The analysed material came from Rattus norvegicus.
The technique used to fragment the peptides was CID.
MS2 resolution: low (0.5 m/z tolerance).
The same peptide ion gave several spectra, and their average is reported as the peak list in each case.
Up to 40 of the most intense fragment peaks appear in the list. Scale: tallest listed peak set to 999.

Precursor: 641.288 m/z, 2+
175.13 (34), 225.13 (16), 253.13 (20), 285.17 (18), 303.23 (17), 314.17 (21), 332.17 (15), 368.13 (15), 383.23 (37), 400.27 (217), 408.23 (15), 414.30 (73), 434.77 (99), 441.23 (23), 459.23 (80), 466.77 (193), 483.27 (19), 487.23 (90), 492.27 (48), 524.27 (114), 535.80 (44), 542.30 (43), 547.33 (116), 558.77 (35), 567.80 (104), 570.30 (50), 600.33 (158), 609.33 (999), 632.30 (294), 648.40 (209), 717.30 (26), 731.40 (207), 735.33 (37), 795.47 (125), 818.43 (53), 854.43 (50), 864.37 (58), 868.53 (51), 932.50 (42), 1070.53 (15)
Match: FSDHM[+15.9949]TFPQR
Posterior probability: 99%
Modified residues: oxidation on M5
Elemental formula: C56H80N16O17S
Theoretical neutral mass: 1280.5608 Da
Explained intensity: 49%
Cleavages seen: 9 of 9
Annotated peaks:
y1 175.13
y2-H2O 285.17
y2 303.23
b3-H2O 332.17
y3-NH3 383.23
y3 400.27
a4 459.23
y7^2 466.77
b4 487.23
y8^2 524.27
y4 547.33
y9-H2O^2 558.77
y9^2 567.80
p-H2O^2 632.30
y5 648.40
b6-H2O 717.30
b6 735.33
y6 795.47
a7 854.43
b7-H2O 864.37
y7 932.50